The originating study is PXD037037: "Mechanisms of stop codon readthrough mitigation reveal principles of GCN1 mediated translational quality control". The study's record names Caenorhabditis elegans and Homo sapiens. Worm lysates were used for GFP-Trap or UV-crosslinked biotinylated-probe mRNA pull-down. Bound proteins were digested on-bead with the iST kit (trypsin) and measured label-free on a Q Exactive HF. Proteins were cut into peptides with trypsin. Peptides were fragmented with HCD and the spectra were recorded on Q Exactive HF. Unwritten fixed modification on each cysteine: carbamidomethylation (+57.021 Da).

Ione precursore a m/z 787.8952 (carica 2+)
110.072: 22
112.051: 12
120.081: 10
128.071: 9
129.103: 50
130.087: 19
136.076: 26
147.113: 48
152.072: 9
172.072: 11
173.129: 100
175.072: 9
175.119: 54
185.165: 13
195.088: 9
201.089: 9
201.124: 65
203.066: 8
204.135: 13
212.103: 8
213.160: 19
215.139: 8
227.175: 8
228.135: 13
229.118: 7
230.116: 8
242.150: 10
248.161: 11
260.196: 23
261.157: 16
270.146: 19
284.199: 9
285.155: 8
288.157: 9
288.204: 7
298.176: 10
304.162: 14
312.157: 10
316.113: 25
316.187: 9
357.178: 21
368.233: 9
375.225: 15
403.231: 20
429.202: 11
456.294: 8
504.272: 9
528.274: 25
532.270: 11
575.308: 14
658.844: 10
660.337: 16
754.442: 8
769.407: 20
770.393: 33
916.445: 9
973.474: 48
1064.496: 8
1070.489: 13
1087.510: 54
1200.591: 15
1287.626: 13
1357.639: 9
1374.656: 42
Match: TVSSLNGQQQEVER
Confidence: 99%
Not ruled out: n/a
PTMs: none
Chemical formula: C63H107N21O26
Calculated mass: 1573.7696 Da
Precursor error: +4.0 ppm
Share of listed intensity explained: 52%
Bonds covered: 11 of 13
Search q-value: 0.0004
Protein: p-GlycoProtein related (pgp-5, Q17645)
Species: Caenorhabditis elegans
Interpreted peaks:
172.072 → NG internal
173.129 → a2
175.072 → SS internal
175.119 → y1
201.124 → b2
228.135 → LN internal
229.118 → EV internal
270.146 → b3-H2O
285.155 → LNG internal
288.157 → b3
304.162 → y2
357.178 → b4-H2O
403.231 → y3
532.270 → y4
660.337 → y5
770.393 → y6-H2O
916.445 → y7
973.474 → y8
1070.489 → y9-NH3
1087.510 → y9
1200.591 → y10
1287.626 → y11
1357.639 → y12-NH3
1374.656 → y12